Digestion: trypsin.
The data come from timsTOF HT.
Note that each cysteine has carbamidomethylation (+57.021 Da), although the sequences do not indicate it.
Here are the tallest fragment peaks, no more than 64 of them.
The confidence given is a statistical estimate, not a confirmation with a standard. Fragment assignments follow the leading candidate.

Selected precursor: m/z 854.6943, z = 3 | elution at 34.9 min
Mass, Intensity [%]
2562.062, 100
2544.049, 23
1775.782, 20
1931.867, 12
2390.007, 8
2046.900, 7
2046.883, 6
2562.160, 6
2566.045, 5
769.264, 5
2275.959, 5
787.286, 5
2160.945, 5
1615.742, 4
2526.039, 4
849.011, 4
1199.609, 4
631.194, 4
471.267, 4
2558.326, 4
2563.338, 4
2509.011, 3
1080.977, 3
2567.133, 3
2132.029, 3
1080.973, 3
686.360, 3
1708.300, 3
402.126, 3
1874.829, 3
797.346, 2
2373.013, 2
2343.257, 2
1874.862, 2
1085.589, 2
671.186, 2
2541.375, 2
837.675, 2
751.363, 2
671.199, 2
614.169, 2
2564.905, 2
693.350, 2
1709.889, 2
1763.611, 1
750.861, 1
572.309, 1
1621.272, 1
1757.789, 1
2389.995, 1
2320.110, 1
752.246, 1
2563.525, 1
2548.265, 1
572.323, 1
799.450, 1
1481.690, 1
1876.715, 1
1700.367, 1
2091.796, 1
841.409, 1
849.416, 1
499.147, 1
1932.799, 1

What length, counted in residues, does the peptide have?
23 residues.

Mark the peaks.
471.267  y5
572.309  y6
686.360  y7
799.450  y8
1199.609  y11
693.350  y12^2+
750.861  y13^2+
1615.742  y14
1775.782  y15
1874.829  y16
1931.867  y17
2046.900  y18
2160.945  y19
1080.973  y19^2+
2275.959  y20
2390.007  y21
797.346  y21^3+
402.126  b4
631.194  b6
787.286  b8
1763.611  b15
1876.715  b16
2091.796  b18
1757.789  y15-18
2373.013  y21-17
499.147  b5-17
614.169  b6-17
671.186  b7-17
769.264  b8-18
849.011  precursor-17^3+
2562.062  precursor
751.363  y13^2+ iso1

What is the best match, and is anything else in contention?
GDNDNDGVCDDWDRELNTPAGAR (confidence 99%)